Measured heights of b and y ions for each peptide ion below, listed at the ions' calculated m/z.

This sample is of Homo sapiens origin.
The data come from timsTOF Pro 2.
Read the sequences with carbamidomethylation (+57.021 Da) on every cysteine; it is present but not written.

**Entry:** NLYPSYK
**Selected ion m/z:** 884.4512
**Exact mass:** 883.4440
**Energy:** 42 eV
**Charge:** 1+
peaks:
1) 310.176;100 "y2"
2) 488.250;62 "b4"
3) 494.261;92 "y4"
4) 575.282;67 "b5"
5) 657.324;81 "y5"
6) 738.346;40 "b6"
END

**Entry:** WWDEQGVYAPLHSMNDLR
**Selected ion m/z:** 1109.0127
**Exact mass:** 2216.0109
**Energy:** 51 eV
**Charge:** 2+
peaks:
1) 288.203;100 "y2"
2) 488.193;71 "b3"
3) 617.235;66 "b4"
4) 735.345;90 "y6"
5) 802.315;38 "b6"
6) 872.404;82 "y7"
7) 1082.541;15 "y9"
8) 1135.484;27 "b9"
9) 1316.642;53 "y11"
END

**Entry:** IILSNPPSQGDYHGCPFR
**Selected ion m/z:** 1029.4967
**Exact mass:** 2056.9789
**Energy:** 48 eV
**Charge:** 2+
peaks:
1) 419.240;72 "y3"
2) 541.334;91 "b5"
3) 579.271;32 "y4"
4) 636.292;100 "y5"
5) 1236.521;68 "y10"
END

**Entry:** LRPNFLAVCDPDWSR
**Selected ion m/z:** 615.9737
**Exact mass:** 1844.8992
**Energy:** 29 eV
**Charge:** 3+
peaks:
1) 371.224;62 "b6^2+"
2) 406.742;100 "b7^2+"
3) 448.230;95 "y3"
4) 628.357;46 "b5"
5) 660.310;82 "y5"
6) 741.441;68 "b6"
7) 775.337;68 "y6"
8) 812.478;73 "b7"
9) 866.915;69 "y14^2+"
10) 911.546;25 "b8"
11) 935.368;50 "y7"
12) 1034.436;57 "y8"
13) 1105.473;49 "y9"
END

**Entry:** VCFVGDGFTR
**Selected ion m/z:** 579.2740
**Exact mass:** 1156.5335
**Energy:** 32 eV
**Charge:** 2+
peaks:
1) 260.106;36 "b2"
2) 407.175;44 "b3"
3) 480.257;31 "y4"
4) 595.283;41 "y5"
5) 652.305;79 "y6"
6) 751.373;100 "y7"
7) 898.442;61 "y8"
8) 1058.472;26 "y9"
END

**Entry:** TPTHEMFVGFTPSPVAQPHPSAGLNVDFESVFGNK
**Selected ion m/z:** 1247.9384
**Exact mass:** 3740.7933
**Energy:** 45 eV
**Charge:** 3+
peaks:
1) 465.246;97 "y4"
2) 564.314;69 "y5"
3) 651.346;46 "y6"
4) 697.297;100 "b6"
5) 792.389;55 "y15^2+"
6) 844.366;65 "b7"
7) 914.440;49 "b17^2+"
8) 943.434;87 "b8"
9) 1247.622;66 "y24^2+"
10) 1248.572;85 "b11"
11) 1255.595;98 "y11"
END

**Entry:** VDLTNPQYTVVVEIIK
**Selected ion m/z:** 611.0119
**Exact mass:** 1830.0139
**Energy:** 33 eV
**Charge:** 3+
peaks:
1) 429.234;56 "b4"
2) 543.277;67 "b5"
3) 601.392;78 "y5"
4) 700.460;56 "y6"
5) 768.389;100 "b7"
6) 799.529;46 "y7"
7) 900.576;63 "y8"
8) 1063.640;75 "y9"
9) 1288.751;64 "y11"
END

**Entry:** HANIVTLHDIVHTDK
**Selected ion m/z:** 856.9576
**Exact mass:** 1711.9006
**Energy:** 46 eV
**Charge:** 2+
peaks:
1) 323.146;96 "b3"
2) 363.187;69 "y3"
3) 436.230;66 "b4"
4) 500.246;100 "y4"
5) 599.315;56 "y5"
6) 712.399;54 "y6"
7) 749.430;59 "b7"
8) 827.426;53 "y7"
9) 886.489;31 "b8"
10) 964.485;57 "y8"
11) 1178.616;43 "y10"
12) 1213.669;95 "b11"
13) 1277.685;51 "y11"
14) 1390.769;60 "y12"
END

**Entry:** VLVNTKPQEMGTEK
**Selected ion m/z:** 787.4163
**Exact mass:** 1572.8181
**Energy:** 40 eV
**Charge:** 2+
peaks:
1) 213.160;44 "b2"
2) 312.228;60 "b3"
3) 434.225;62 "y4"
4) 565.265;39 "y5"
5) 655.414;38 "b6"
6) 694.308;48 "y6"
7) 919.419;100 "y8"
8) 1047.514;60 "y9"
9) 1148.562;11 "y10"
10) 1262.604;22 "y11"
11) 1298.677;46 "b12"
END

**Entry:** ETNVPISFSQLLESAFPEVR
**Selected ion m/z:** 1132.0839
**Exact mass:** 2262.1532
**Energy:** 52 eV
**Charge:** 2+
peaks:
1) 345.140;98 "b3"
2) 403.230;72 "y3"
3) 444.209;98 "b4"
4) 500.283;52 "y4"
5) 647.351;58 "y5"
6) 718.388;100 "y6"
7) 805.420;75 "y7"
8) 934.463;32 "y8"
9) 1047.547;48 "y9"
END

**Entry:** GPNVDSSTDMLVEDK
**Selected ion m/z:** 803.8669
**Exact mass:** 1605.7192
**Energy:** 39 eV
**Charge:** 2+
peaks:
1) 262.140;100 "y2"
2) 269.124;71 "b3"
3) 490.251;66 "y4"
4) 570.252;68 "b6"
5) 657.284;72 "b7"
6) 734.375;79 "y6"
7) 950.450;31 "y8"
8) 1037.482;49 "y9"
9) 1124.514;76 "y10"
10) 1239.541;27 "y11"
11) 1338.609;19 "y12"
END